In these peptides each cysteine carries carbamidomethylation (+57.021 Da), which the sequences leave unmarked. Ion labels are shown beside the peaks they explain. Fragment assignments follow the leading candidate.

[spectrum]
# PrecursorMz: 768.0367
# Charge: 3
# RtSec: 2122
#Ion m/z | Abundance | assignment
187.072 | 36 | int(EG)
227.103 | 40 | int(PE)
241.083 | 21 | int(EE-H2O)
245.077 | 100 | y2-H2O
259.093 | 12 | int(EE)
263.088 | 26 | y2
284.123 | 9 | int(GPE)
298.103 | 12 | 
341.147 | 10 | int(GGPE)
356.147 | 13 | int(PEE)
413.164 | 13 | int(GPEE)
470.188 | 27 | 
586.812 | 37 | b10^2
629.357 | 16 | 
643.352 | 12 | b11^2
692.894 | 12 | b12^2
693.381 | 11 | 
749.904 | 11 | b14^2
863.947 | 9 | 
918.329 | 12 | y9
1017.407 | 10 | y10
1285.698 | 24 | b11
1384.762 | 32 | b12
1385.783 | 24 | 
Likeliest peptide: KSSQKIEEELLVGGPEEGEED (prob. 90%)
Precursor error: +1.0 ppm
Share of listed intensity explained: 81%
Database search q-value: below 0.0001
Protein's organism: Caulobacter vibrioides
Observed mass: 2301.088 Da
Order not fixed by the main ion series: K1-L10, P15-E19, E20-D21

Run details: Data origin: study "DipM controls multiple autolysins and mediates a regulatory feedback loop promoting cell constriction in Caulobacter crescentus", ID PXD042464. The sample comes from Caulobacter vibrioides. Formaldehyde-crosslinked cells grown in M2G with xylose were lysed (French press, Triton X-100), anti-FLAG magnetic bead pull-down, on-bead trypsin digestion, C18 cleanup, LC-MS/MS on Q Exactive Plus. Recorded for this sample: strain: NA1000 derivative; material: cells; extract: anti-FLAG co-immunoprecipitation after formaldehyde crosslinking. Cleaved with trypsin. Instrument: Q Exactive Plus (fragmentation by HCD).